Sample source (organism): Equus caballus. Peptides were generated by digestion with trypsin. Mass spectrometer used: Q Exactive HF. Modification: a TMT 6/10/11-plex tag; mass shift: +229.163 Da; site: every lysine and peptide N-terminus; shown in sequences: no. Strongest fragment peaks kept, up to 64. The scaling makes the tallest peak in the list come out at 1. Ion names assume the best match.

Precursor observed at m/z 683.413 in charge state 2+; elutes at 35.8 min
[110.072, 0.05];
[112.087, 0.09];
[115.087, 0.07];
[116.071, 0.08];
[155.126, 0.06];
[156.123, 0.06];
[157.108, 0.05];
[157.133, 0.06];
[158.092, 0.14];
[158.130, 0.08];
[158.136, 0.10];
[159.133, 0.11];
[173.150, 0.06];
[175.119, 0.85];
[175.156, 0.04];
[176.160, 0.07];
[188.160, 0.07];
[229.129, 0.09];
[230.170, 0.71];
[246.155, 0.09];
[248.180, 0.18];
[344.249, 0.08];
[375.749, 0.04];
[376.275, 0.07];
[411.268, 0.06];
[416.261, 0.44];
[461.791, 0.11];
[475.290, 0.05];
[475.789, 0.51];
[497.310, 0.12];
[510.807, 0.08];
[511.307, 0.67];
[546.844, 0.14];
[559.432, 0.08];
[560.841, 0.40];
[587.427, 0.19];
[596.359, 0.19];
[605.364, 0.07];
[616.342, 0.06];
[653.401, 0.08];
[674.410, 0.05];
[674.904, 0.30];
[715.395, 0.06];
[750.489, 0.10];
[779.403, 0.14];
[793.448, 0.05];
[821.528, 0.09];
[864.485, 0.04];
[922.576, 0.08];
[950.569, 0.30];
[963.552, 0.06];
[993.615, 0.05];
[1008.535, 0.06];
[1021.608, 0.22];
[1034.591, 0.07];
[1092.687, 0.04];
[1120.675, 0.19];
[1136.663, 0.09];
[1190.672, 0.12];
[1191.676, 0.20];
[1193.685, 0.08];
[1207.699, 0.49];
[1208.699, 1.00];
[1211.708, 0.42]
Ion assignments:
112.087 → imm(R-NH3)
157.108 → y1-H2O
158.092 → y1-NH3
175.119 → y1
229.129 → y2-NH3
230.170 → tag ion
246.155 → y2
416.261 → y4
475.789 → b4++
511.307 → b5++
559.432 → a1
560.841 → b6++
587.427 → b1
596.359 → b7++
616.342 → y6
674.410 → prec-H2O++
674.904 → prec-NH3++
750.489 → b2
779.403 → y7
821.528 → b3
922.576 → a4
950.569 → b4
993.615 → a5
1021.608 → b5
1092.687 → a6
1120.675 → b6
Peptide: KYAEAVAR [99%]
Calculated monoisotopic mass: 1364.8182 Da | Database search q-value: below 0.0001 | Neutral mass: 1364.811 Da